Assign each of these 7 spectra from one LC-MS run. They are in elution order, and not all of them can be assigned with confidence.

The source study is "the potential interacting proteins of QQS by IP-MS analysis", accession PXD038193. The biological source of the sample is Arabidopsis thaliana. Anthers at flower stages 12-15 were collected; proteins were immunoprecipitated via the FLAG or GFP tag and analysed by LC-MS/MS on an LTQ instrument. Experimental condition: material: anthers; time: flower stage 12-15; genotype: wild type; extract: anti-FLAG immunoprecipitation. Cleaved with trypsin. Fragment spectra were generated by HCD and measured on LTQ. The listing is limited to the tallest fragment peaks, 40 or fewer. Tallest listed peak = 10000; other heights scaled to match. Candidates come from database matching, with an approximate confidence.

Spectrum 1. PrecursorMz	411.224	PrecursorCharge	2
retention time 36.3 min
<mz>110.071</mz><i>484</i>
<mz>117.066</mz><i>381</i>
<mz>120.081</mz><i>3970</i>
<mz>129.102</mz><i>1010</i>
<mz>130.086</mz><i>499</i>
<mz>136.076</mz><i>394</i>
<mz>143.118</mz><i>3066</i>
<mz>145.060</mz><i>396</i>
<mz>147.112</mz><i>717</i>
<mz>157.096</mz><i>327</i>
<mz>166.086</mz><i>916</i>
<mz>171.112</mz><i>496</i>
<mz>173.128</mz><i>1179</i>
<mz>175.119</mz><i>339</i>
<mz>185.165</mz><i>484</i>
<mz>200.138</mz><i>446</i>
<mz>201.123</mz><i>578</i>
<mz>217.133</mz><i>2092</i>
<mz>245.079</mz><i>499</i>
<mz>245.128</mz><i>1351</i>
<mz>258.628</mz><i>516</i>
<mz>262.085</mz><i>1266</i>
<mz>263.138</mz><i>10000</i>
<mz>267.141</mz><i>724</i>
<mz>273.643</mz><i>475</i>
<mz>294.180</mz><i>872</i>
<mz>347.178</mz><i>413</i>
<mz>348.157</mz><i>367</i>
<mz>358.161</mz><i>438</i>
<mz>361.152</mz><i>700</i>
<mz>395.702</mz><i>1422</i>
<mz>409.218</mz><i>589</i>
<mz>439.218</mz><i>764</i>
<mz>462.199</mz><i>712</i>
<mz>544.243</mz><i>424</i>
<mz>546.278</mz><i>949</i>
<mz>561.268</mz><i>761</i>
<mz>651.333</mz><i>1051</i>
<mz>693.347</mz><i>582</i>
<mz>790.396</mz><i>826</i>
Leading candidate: unassigned

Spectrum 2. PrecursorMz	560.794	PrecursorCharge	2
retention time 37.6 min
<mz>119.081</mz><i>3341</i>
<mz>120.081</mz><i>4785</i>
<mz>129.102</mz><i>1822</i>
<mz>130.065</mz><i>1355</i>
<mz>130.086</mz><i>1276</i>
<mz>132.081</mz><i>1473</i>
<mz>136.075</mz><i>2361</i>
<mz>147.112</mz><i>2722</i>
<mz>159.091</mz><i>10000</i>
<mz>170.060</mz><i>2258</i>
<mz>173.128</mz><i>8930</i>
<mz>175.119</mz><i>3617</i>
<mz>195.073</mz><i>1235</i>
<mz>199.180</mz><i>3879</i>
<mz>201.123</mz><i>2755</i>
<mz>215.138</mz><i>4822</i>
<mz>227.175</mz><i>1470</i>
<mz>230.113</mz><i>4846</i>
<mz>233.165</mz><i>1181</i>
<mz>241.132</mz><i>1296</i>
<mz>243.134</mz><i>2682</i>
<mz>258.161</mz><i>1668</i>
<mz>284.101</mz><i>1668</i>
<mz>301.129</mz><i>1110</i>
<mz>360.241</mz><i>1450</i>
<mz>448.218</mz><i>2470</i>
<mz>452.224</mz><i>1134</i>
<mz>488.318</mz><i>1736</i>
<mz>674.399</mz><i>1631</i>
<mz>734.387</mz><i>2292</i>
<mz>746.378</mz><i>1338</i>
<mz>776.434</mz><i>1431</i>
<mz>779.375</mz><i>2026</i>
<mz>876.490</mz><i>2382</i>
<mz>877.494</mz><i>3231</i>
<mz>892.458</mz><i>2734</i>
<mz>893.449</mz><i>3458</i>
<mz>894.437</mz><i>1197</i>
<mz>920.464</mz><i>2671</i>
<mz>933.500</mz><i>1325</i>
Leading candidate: SLWNTC[Carbamidomethyl]LVK - 0.60
Matched peaks:
<mz>119.081</mz><i>3341</i> (unknown)
<mz>120.081</mz><i>4785</i> (unknown)
<mz>129.102</mz><i>1822</i> (y1-H2O+)
<mz>130.065</mz><i>1355</i> (unknown)
<mz>130.086</mz><i>1276</i> (y1-NH3+)
<mz>132.081</mz><i>1473</i> (unknown)
<mz>136.075</mz><i>2361</i> (unknown)
<mz>147.112</mz><i>2722</i> (y1+)
<mz>159.091</mz><i>10000</i> (immonium W)
<mz>170.060</mz><i>2258</i> (unknown)
<mz>173.128</mz><i>8930</i> (a2+)
<mz>175.119</mz><i>3617</i> (unknown)
<mz>195.073</mz><i>1235</i> (unknown)
<mz>199.180</mz><i>3879</i> (unknown)
<mz>201.123</mz><i>2755</i> (b2+)
<mz>215.138</mz><i>4822</i> (unknown)
<mz>227.175</mz><i>1470</i> (unknown)
<mz>230.113</mz><i>4846</i> (unknown)
<mz>233.165</mz><i>1181</i> (unknown)
<mz>241.132</mz><i>1296</i> (unknown)
<mz>243.134</mz><i>2682</i> (unknown)
<mz>258.161</mz><i>1668</i> (unknown)
<mz>284.101</mz><i>1668</i> (unknown)
<mz>301.129</mz><i>1110</i> (unknown)
<mz>360.241</mz><i>1450</i> (unknown)
<mz>448.218</mz><i>2470</i> (unknown)
<mz>452.224</mz><i>1134</i> (y7-NH3++)
<mz>488.318</mz><i>1736</i> (unknown)
<mz>674.399</mz><i>1631</i> (unknown)
<mz>734.387</mz><i>2292</i> (y6+)
<mz>746.378</mz><i>1338</i> (unknown)
<mz>776.434</mz><i>1431</i> (unknown)
<mz>779.375</mz><i>2026</i> (unknown)
<mz>876.490</mz><i>2382</i> (unknown)
<mz>877.494</mz><i>3231</i> (unknown)
<mz>892.458</mz><i>2734</i> (unknown)
<mz>893.449</mz><i>3458</i> (unknown)
<mz>894.437</mz><i>1197</i> (unknown)
<mz>920.464</mz><i>2671</i> (y7+)
<mz>933.500</mz><i>1325</i> (unknown)

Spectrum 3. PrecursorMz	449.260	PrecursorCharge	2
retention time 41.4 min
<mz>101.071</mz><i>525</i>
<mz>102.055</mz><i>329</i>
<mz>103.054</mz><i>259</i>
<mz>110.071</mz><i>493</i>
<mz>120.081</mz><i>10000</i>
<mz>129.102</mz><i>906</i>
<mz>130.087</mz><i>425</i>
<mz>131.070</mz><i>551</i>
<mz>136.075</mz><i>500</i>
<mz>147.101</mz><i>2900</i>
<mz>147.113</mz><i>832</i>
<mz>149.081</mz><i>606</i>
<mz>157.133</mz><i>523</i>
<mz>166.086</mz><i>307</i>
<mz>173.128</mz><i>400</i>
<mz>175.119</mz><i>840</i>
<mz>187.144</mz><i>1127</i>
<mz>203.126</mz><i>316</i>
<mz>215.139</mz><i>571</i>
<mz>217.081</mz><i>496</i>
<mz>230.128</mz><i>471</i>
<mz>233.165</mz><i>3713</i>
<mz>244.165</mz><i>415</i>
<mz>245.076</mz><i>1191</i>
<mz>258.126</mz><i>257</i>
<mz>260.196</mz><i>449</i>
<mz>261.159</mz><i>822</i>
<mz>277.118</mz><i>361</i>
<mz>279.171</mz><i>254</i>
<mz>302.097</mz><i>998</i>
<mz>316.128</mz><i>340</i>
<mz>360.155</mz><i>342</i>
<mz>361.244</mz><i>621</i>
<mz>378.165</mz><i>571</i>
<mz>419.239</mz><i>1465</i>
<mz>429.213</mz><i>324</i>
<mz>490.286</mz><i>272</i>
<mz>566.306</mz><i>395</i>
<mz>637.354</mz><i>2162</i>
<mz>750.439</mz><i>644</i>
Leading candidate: FLFETLK - 0.98
Share of listed intensity explained: 62% | Cleavages seen: 6 of 6
Matched peaks:
<mz>101.071</mz><i>525</i> (unknown)
<mz>102.055</mz><i>329</i> (immonium E)
<mz>103.054</mz><i>259</i> (unknown)
<mz>110.071</mz><i>493</i> (unknown)
<mz>120.081</mz><i>10000</i> (immonium F)
<mz>129.102</mz><i>906</i> (y1-H2O+)
<mz>130.087</mz><i>425</i> (y1-NH3+)
<mz>131.070</mz><i>551</i> (unknown)
<mz>136.075</mz><i>500</i> (unknown)
<mz>147.101</mz><i>2900</i> (unknown)
<mz>147.113</mz><i>832</i> (y1+)
<mz>149.081</mz><i>606</i> (unknown)
<mz>157.133</mz><i>523</i> (unknown)
<mz>166.086</mz><i>307</i> (unknown)
<mz>173.128</mz><i>400</i> (unknown)
<mz>175.119</mz><i>840</i> (unknown)
<mz>187.144</mz><i>1127</i> (int TL-CO)
<mz>203.126</mz><i>316</i> (unknown)
<mz>215.139</mz><i>571</i> (int TL)
<mz>217.081</mz><i>496</i> (unknown)
<mz>230.128</mz><i>471</i> (unknown)
<mz>233.165</mz><i>3713</i> (a2+)
<mz>244.165</mz><i>415</i> (unknown)
<mz>245.076</mz><i>1191</i> (unknown)
<mz>258.126</mz><i>257</i> (unknown)
<mz>260.196</mz><i>449</i> (y2+)
<mz>261.159</mz><i>822</i> (b2+)
<mz>277.118</mz><i>361</i> (int FE)
<mz>279.171</mz><i>254</i> (unknown)
<mz>302.097</mz><i>998</i> (unknown)
<mz>316.128</mz><i>340</i> (unknown)
<mz>360.155</mz><i>342</i> (int FET-H2O)
<mz>361.244</mz><i>621</i> (y3+)
<mz>378.165</mz><i>571</i> (int FET)
<mz>419.239</mz><i>1465</i> (unknown)
<mz>429.213</mz><i>324</i> (unknown)
<mz>490.286</mz><i>272</i> (y4+)
<mz>566.306</mz><i>395</i> (unknown)
<mz>637.354</mz><i>2162</i> (y5+)
<mz>750.439</mz><i>644</i> (y6+)

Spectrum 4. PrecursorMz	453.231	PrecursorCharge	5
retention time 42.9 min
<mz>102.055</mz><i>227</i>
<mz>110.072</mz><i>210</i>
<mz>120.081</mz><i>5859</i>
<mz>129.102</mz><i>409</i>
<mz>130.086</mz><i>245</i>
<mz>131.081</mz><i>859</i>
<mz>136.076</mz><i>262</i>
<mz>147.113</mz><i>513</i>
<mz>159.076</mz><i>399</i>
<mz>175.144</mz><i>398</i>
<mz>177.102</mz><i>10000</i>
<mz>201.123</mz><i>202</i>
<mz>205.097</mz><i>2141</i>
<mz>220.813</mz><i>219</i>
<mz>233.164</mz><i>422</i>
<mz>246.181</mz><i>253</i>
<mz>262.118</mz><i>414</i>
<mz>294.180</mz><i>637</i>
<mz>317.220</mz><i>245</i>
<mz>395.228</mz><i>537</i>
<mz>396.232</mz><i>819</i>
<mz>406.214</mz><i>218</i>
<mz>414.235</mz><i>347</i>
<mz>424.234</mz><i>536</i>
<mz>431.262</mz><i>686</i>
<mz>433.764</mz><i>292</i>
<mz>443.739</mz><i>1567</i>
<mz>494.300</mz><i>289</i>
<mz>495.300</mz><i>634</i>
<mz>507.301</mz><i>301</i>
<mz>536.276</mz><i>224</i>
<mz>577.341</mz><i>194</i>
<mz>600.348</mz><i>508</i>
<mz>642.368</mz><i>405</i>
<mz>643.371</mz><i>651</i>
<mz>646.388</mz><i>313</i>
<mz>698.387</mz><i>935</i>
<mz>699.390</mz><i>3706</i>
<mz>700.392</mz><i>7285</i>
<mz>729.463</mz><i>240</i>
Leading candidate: no peptide assigned

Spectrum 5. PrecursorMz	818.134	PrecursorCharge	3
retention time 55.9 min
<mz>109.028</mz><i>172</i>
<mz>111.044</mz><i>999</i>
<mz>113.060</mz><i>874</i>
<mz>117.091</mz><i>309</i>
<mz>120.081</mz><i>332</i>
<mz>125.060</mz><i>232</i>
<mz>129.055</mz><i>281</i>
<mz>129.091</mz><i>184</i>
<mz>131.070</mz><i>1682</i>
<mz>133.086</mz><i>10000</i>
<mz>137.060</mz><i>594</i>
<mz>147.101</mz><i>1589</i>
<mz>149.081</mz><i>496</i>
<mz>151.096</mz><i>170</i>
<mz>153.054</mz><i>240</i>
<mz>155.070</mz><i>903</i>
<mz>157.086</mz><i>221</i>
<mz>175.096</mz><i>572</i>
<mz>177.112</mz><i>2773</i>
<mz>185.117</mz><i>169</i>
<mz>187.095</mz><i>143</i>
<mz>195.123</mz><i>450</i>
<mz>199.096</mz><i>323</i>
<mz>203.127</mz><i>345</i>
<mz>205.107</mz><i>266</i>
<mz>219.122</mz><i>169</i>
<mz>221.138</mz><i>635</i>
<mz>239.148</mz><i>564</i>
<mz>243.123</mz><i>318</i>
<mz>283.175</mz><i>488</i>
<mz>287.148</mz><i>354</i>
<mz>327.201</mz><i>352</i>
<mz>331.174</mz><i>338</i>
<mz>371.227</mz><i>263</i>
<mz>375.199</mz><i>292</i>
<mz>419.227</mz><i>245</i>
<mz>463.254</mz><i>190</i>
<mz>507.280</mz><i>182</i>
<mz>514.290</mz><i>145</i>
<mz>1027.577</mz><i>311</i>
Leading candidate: no peptide assigned

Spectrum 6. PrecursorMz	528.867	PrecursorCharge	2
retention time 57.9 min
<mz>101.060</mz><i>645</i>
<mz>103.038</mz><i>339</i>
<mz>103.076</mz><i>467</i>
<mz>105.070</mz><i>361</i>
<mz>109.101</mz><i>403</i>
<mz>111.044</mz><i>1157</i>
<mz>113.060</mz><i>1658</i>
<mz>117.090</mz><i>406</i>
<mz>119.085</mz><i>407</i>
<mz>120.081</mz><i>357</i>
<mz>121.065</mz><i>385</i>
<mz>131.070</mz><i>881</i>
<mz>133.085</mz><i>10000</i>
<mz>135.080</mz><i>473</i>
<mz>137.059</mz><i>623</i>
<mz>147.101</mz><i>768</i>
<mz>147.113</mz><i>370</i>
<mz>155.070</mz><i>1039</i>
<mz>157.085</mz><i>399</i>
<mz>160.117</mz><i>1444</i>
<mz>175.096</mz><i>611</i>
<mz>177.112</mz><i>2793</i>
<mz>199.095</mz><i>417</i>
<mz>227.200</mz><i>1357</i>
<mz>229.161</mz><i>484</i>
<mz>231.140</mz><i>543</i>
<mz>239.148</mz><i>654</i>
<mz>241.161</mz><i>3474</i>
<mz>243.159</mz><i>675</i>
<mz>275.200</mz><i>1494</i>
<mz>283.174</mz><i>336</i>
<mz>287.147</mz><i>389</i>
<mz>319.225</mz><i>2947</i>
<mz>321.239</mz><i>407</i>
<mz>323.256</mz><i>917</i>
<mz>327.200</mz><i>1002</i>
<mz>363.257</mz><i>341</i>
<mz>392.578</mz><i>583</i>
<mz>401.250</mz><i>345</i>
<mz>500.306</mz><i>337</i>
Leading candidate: unassigned

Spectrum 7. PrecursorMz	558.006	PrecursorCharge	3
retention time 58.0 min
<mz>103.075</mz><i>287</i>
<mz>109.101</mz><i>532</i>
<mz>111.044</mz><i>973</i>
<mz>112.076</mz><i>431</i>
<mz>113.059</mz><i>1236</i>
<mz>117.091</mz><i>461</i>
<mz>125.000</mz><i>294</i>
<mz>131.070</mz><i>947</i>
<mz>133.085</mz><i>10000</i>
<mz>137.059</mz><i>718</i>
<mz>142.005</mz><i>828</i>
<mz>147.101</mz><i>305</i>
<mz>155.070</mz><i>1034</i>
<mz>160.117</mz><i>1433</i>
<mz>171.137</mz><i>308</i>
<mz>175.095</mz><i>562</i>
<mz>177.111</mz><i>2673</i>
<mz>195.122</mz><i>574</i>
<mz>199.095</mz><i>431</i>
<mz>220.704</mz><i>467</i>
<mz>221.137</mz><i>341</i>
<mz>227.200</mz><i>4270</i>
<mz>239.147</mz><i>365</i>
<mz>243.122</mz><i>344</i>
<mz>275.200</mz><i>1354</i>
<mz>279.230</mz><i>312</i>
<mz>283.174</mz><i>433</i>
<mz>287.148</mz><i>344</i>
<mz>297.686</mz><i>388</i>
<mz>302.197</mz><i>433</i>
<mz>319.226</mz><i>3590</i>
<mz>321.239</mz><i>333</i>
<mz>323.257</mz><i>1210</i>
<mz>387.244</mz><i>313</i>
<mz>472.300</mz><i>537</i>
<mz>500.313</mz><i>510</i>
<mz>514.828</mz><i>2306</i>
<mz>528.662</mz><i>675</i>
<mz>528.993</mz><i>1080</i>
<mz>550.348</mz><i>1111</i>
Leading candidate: unknown